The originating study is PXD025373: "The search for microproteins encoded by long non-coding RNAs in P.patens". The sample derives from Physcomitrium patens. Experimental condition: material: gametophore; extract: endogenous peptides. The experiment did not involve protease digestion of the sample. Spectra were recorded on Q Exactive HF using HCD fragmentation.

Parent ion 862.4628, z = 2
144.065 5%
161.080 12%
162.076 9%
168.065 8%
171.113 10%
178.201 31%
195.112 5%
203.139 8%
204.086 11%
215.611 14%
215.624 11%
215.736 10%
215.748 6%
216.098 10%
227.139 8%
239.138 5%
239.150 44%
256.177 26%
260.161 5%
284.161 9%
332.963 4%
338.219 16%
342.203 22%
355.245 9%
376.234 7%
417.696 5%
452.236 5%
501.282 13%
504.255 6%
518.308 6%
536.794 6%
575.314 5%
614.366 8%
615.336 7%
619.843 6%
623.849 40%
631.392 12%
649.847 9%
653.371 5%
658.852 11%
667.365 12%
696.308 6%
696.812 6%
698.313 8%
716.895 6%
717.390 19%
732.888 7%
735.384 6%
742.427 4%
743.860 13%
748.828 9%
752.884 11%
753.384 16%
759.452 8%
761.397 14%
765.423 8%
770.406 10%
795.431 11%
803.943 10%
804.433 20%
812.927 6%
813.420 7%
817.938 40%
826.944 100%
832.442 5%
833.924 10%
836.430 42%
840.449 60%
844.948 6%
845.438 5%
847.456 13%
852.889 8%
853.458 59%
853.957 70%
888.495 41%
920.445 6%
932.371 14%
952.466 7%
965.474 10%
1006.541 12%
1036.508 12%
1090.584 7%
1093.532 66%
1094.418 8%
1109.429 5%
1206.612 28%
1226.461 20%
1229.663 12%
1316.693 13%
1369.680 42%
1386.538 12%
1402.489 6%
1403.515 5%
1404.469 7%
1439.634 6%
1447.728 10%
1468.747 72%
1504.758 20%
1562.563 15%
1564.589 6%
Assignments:
* 171.113 = int(LG)
* 203.139 = y2
* 239.150 = b2-NH3
* 256.177 = b2
* 260.161 = y3
* 338.219 = b3-NH3
* 355.245 = b3
* 501.282 = b4-NH3
* 518.308 = b4
* 536.794 = b10-H2O^2
* 614.366 = b5-NH3
* 615.336 = b11-NH3^2
* 623.849 = b11^2
* 631.392 = b5
* 658.852 = b12-NH3^2
* 667.365 = b12^2
* 732.888 = b13^2
* 735.384 = y7
* 742.427 = b7-NH3
* 752.884 = b14-NH3^2
* 753.384 = b14-NH3^2 13C
* 759.452 = b7
* 761.397 = b14^2
* 812.927 = y15^2
* 817.938 = b15^2
* 836.430 = y8
* 853.458 = parent-H2O^2
* 853.957 = parent-NH3^2
* 888.495 = b8
* 965.474 = y9
* 1036.508 = y10
* 1090.584 = b10
* 1093.532 = y11
* 1206.612 = y12
* 1229.663 = b11-NH3
* 1316.693 = b12-NH3
* 1369.680 = y13
* 1447.728 = b13-NH3
* 1468.747 = y14
* 1504.758 = b14-NH3
Candidate: VRVYLGAETTRSMGLA - almost certain
Monoisotopic mass: 1722.9087 Da | Precursor mass error: +1.4 ppm | Cleavages seen: 15 of 15 | From protein: Photosystem I iron-sulfur center (psaC, Q6YXQ2) | Residues: 65-80 | Taxon: Physcomitrium patens | Measured neutral mass: 1722.911 Da | Order taken from the database: none